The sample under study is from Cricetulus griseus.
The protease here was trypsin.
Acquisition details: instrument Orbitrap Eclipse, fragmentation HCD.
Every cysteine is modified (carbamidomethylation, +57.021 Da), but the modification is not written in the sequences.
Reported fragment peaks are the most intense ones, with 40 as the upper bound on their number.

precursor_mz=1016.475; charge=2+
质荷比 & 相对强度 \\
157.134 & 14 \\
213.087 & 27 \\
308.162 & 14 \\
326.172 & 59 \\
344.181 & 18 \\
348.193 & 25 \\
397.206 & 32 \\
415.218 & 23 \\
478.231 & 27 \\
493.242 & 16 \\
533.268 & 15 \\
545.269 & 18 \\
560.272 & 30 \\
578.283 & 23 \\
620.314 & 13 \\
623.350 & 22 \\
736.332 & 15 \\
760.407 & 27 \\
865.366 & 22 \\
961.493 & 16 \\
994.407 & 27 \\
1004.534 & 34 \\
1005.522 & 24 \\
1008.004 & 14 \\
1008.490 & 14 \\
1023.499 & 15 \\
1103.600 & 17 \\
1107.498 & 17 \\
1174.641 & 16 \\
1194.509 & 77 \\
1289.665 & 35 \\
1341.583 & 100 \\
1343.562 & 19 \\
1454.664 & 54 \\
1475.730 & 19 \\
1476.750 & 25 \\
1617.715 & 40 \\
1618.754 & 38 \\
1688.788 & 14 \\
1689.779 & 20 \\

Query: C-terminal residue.
Lysine [K].

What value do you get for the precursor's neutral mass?
2030.935 Da, which is the difference m/z − 1.00728 multiplied by 2.

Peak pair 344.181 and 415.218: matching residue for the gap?
The peaks are 71.037 apart, matching alanine (A) with residue mass 71.037.

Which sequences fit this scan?
1. ETLAYLFSLEEEEAMEK, very strong, 99%

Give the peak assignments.
1341.583 -> y11, 1194.509 -> y10, 326.172 -> b3-18, 1454.664 -> y12, 1617.715 -> y13, 397.206 -> b4-18, 560.272 -> b5-18, 213.087 -> b2-18, 994.407 -> y8, 478.231 -> y4, 348.193 -> int LAY, 415.218 -> b4, 578.283 -> b5, 865.366 -> y7, 1689.779 -> y14 isotope, 344.181 -> b3, 1107.498 -> y9, 736.332 -> y6, 1688.788 -> y14